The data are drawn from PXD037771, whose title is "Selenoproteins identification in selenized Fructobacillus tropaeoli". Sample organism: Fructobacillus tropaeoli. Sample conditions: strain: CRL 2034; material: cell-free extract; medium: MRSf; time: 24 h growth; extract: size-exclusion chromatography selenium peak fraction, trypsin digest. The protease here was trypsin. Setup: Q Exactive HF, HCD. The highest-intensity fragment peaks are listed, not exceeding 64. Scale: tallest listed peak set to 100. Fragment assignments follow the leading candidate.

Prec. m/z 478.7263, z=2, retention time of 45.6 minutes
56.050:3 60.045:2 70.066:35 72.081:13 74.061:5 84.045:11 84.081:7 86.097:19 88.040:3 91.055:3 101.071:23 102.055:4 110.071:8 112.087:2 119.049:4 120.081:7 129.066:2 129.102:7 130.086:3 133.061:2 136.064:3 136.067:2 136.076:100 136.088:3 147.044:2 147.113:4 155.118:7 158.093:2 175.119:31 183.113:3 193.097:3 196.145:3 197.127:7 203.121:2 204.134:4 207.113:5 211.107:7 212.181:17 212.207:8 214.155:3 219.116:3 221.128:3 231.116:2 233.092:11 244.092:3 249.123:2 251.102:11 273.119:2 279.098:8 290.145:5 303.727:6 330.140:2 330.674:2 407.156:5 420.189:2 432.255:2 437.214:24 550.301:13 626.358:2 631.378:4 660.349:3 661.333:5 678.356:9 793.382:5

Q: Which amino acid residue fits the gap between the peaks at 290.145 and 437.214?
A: Gap 147.069: phenylalanine (F), residue mass 147.068.

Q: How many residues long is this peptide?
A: 7 residues in total.

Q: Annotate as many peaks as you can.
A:
imm Q-NH3: 84.045
imm L/I: 86.097
imm D: 88.040
imm Q: 101.071
imm R-NH3: 112.087
imm F: 120.081
imm Y: 136.076
y1-NH3: 158.093
y1: 175.119
int. DQ: 244.092
a2: 251.102
y2-NH3: 273.119
b2: 279.098
y2: 290.145
y5-H2O²⁺: 330.674
b3: 407.156
y3-NH3: 420.189
y3: 437.214
y4: 550.301
y5-H2O: 660.349
y5-NH3: 661.333
y5: 678.356
y6: 793.382

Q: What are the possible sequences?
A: {"YDQIFDR": "confident"}

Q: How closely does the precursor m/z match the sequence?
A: The deviation from the calculated m/z of 478.7272 is -2.0 ppm.

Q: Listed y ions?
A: y1, y2, y3, y4, y5 and y6.